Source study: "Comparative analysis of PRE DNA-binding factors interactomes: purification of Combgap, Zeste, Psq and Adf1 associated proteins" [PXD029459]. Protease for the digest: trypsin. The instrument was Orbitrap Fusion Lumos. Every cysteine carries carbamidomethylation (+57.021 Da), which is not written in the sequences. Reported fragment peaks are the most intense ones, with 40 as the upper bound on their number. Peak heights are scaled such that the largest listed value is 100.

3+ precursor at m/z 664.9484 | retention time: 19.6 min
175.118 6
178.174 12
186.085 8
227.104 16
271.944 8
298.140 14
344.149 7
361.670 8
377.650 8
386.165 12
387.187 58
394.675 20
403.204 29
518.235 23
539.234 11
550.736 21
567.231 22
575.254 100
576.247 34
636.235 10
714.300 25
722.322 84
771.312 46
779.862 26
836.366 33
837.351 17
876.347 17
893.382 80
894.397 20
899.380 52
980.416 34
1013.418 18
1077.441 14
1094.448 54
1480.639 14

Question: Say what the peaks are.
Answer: 175.118 = y1; 361.670 = y6++; 377.650 = b8-NH3++; 386.165 = b8++; 403.204 = y3; 518.235 = y4; 539.234 = a6; 550.736 = b11++; 567.231 = b6; 575.254 = y5; 714.300 = b7; 722.322 = y6; 771.312 = b8; 836.366 = y7; 876.347 = y8-NH3; 893.382 = y8; 899.380 = b9; 980.416 = y9; 1013.418 = b10; 1077.441 = y10-NH3; 1094.448 = y10

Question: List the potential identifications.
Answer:
1. SGNHGNFGQNSGNFGDNNR - 0.99

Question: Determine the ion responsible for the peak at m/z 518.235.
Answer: m/z 518.235 is y4: the last 4 residues (DNNR), charge 1+.

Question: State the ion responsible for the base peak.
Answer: Peak m/z 575.254 -> y5: the last 5 residues (GDNNR), charge 1+.